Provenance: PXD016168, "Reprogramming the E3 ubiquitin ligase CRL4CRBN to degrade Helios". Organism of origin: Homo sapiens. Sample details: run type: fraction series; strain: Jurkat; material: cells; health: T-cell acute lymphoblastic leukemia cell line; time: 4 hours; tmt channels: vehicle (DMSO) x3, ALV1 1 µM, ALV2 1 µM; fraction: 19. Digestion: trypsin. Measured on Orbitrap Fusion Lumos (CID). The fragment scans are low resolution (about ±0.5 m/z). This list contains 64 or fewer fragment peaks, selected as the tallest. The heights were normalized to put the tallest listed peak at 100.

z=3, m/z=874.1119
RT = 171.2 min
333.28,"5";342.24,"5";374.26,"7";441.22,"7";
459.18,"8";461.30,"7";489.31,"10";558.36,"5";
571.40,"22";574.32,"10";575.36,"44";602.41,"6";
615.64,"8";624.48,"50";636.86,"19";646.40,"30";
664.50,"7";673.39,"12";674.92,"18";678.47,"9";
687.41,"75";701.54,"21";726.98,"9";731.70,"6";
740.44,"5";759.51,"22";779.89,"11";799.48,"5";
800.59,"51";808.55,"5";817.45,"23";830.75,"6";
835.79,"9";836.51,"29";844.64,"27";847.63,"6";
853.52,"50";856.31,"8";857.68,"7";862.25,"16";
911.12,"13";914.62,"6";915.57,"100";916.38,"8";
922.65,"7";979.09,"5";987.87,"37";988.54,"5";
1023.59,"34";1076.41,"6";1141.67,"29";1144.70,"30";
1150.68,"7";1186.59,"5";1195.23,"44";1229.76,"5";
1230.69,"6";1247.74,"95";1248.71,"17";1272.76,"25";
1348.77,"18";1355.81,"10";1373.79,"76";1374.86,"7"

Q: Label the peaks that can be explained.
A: 333.28 = y3 +TGR, 461.30 = y4 +Q, 575.36 = y5 +N, 646.40 = y6 +A, 759.51 = y7 +I, 1150.68 = y10 +YLD, 1247.74 = y11 +P, 624.48 = y11 2+, 1348.77 = y12 +T, 674.92 = y12 2+, 740.44 = y13 2+ +M, 853.52 = y15 2+ +PE, 911.12 = y16 2+ +D, 602.41 = b4, 701.54 = b5 +V, 800.59 = b6 +V, 915.57 = b7 +D, 1141.67 = b9 +PE, 571.40 = b9 2+, 1272.76 = b10 +M, 1373.79 = b11 +T, 687.41 = b11 2+, 817.45 = b13 2+ +PY, 987.87 = b16 2+ +LDI, 1023.59 = b17 2+ +A, 1144.70 = b19 2+ +NQ, 1195.23 = b20 2+ +T, 558.36 = y5-NH3, 1229.76 = y11-H2O, 1230.69 = y11-NH3, 844.64 = y15-H2O 2+, 1355.81 = b11-H2O, 678.47 = b11-H2O 2+, 726.98 = b12-H2O 2+, 808.55 = b13-H2O 2+, 922.65 = b15-H2O 2+, 979.09 = b16-H2O 2+, 916.38 = b7 iso1, 1248.71 = y11 iso1, 1374.86 = b11 iso1

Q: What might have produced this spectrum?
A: {"(tmt)-AAETVVDPEMTPYLDIANQTGR": "99%"}

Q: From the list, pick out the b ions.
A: b4, b5, b6, b7, b9, b10, b11, b13, b16, b17, b19 and b20.

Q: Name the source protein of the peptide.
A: NEDD8 ultimate buster 1 (NUB1, Q9Y5A7), residues 200 to 221.